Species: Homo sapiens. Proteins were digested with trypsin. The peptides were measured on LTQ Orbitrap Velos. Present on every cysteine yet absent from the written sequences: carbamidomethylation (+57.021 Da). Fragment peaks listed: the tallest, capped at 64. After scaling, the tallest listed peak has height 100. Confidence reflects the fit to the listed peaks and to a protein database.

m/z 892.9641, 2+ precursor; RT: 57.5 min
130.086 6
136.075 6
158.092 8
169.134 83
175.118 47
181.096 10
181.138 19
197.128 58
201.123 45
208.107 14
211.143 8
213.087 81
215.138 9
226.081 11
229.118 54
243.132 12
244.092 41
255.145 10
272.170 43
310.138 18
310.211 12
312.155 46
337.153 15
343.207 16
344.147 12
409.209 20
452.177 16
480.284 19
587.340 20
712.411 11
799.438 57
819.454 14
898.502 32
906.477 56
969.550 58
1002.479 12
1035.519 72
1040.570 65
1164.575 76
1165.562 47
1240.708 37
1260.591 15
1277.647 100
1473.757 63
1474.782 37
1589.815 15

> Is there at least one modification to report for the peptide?
Negative.

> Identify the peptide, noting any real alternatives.
* VPDPVLEESFQQLQR - 99%

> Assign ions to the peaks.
[(175.12, "y_1"), (819.45, "y_6"), (906.48, "y_7"), (1035.52, "y_8"), (1164.58, "y_9"), (1277.65, "y_10"), (1473.76, "y_12"), (197.13, "b_2"), (312.16, "b_3"), (409.21, "b_4"), (158.09, "y_1-NH3"), (169.13, "a_2"), (213.09, "int. PD"), (215.14, "int. LE-CO"), (243.13, "int. LE"), (310.14, "int. PDP"), (310.21, "int. PVL")]

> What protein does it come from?
Periplakin (PPL, O60437), residues 941 to 955.